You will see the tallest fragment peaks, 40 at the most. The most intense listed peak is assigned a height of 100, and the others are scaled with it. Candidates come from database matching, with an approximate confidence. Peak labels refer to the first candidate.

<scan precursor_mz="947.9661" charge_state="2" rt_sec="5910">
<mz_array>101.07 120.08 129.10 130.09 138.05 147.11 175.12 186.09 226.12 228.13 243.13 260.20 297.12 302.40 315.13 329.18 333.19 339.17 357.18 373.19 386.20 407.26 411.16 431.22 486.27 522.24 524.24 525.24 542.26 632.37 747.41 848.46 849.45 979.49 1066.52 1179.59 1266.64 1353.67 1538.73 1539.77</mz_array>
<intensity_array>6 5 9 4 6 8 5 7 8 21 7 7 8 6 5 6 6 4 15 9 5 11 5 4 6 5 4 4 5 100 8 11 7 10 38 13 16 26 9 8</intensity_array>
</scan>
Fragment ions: 101.07: imm. Q, 120.08: imm. F, 129.10: y1-H2O, 130.09: y1-NH3, 147.11: y1, 186.09: int GQ, 226.12: int PQ, 228.13: b3, 243.13: int LE, 260.20: y2, 297.12: int EGQ-H2O, 315.13: int EGQ, 329.18: a4, 339.17: b4-H2O, 357.18: b4, 373.19: int PQF, 407.26: y3, 486.27: int PQFL, 524.24: b6-H2O, 542.26: b6, 632.37: y5, 747.41: y6, 848.46: y7, 849.45: y7 iso1, 979.49: y8, 1066.52: y9, 1179.59: y10, 1266.64: y11, 1353.67: y12, 1538.73: y14
Shortlist:
- GGLEGQSSISMTDPQFLK | very strong
PTMs: none; Theoretical neutral mass: 1893.9142 Da; Precursor error: +1.8 ppm; Matched intensity: 88%; Cleavages seen: 13 of 17; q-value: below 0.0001; Protein: Leucine-rich repeat-containing protein 7 (Lrrc7, Q80TE7); Observed mass: 1893.918 Da; Order taken from the database: G1-L3, G5-Q6, P14-Q15

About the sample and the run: Species listed for the study: Mus musculus and Rattus norvegicus. Recorded for this sample: material: brain membrane fraction; treatment: none (input membranes); method: Q Exactive HF-X, HCD top25. The digest was prepared with trypsin. Peptides were fragmented with HCD.